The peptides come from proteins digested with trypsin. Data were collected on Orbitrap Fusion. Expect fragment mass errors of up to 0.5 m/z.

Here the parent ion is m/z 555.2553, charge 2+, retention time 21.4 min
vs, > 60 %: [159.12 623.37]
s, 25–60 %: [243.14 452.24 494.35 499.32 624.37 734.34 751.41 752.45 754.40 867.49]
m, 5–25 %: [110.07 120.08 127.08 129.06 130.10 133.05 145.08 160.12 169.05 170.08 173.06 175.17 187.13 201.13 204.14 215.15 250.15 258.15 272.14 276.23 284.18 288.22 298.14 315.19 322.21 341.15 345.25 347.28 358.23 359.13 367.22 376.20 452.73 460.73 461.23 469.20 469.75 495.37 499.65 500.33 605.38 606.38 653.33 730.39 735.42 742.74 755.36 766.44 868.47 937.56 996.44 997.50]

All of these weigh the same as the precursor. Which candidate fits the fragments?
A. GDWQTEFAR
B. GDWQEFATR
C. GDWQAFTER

GDWQEFATR (B).

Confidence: 99%
Labelled peaks: Imm-F 120.08, a2 145.08, Imm-W 159.12, b2 173.06, y1 175.17, y2-18 258.15, y2 276.23, b3-18 341.15, y3 347.28, b3 359.13, y6^2 376.20, b4-18 469.20, y4 494.35, y4 13C 495.37, y5-18 605.38, y5 623.37, y5 13C 624.37, y6 751.41, y6 13C 752.45, y7 937.56